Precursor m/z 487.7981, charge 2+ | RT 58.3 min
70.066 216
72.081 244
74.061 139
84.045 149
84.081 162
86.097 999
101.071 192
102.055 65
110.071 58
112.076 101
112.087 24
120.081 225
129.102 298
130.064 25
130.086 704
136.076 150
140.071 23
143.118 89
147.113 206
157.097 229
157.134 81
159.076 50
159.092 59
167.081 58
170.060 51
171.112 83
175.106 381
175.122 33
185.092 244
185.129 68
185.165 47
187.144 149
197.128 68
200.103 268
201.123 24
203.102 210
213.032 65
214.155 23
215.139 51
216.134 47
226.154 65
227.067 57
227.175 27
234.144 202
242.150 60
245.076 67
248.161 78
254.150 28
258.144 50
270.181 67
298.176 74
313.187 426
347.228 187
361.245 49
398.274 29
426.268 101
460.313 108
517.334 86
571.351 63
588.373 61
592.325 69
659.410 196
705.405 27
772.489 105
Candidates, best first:
1) TTLAQILSK, 99%
Mods: none
Error: +0.9 ppm
Explained intensity: 70%
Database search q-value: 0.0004
Protein: Holliday junction branch migration complex subunit RuvB (ruvB, A0A1I7MZH9)
Residues: 66-74
Residues whose order the peaks leave open: none
Fragment assignments: y1+ at 147.113; y2+ at 234.144; y3+ at 347.228; y4+ at 460.313; y5+ at 588.373; y6+ at 659.410; y7+ at 772.489; b2+ at 203.102; y1-H2O+ at 129.102; y1-NH3+ at 130.086; y2-H2O+ at 216.134; y5-NH3+ at 571.351; b2-H2O+ at 185.092; b3-H2O+ at 298.176; a1+ at 74.061; a2+ at 175.106; int LA-CO at 157.134; int LA at 185.129; int TL-CO at 187.144; int TL-H2O at 197.128; int AQ at 200.103; int LS at 201.123; int QI-CO at 214.155; int TL at 215.139; int IL at 227.175; int QI at 242.150; int LAQ at 313.187; int LAQI at 426.268; immonium Q-NH3 at 84.045; immonium K-NH3 at 84.081; immonium L/I at 86.097; immonium Q at 101.071

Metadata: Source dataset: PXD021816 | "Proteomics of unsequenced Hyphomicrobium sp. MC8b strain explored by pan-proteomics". The specimen is from Hyphomicrobium sp. MC8b. Cell pellets lysed in LDS buffer with bead beating; short SDS-PAGE, single gel band in-gel trypsin digestion; nanoLC C18 90-min gradient on Q Exactive HF, Top20 data-dependent HCD, label-free quantification. Experimental condition: strain: MC8b; material: cells; medium: mineral minimal medium; time: exponential phase; genome: PRJEB40967. The protease here was trypsin. Acquisition was done on Q Exactive HF.